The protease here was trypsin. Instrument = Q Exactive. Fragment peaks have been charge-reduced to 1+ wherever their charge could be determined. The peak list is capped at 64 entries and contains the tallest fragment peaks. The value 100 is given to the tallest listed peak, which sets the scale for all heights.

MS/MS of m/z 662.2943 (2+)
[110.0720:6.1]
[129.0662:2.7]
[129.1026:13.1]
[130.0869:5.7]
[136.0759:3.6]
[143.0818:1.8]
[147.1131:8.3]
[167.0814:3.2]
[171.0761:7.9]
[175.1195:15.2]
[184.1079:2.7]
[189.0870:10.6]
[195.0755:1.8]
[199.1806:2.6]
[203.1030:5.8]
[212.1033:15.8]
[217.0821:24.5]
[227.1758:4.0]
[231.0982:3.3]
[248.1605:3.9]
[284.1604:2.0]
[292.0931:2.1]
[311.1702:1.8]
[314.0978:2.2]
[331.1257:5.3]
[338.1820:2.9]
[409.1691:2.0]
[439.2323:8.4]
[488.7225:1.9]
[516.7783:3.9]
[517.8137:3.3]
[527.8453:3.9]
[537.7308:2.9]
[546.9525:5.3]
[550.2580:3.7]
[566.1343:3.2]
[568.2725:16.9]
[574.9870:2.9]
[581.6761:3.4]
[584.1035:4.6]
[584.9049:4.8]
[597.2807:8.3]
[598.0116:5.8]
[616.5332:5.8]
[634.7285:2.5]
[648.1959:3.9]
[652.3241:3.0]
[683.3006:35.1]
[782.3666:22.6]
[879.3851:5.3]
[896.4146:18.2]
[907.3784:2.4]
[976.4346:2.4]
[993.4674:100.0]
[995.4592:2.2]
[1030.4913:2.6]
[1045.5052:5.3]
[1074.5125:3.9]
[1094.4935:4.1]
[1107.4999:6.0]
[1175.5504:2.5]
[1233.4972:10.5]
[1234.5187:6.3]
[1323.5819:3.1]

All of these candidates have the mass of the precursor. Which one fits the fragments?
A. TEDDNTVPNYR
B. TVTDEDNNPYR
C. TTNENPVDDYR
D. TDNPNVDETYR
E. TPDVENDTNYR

Answer D: TDNPNVDETYR.

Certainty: near certain
Peaks accounted for: y8 at 993.4674, y5 at 683.3006, b2 at 217.0821, y6 at 782.3666, y7 at 896.4146, y4 at 568.2725, internal-NP at 212.1033, y1 at 175.1195, a2 at 189.0870, y3 at 439.2323, y9 at 1107.4999, internal-ET-CO at 203.1030, b3 at 331.1257, y7-NH3 at 879.3851, y4-H2O at 550.2580, Y immonium at 136.0759, internal-ET at 231.0982, p at 1323.5819, y2 at 338.1820, internal-NP-CO at 184.1079, y8-NH3 at 976.4346, b3-NH3 at 314.0978, y8-NH3++ at 488.7225, internal-PNV at 311.1702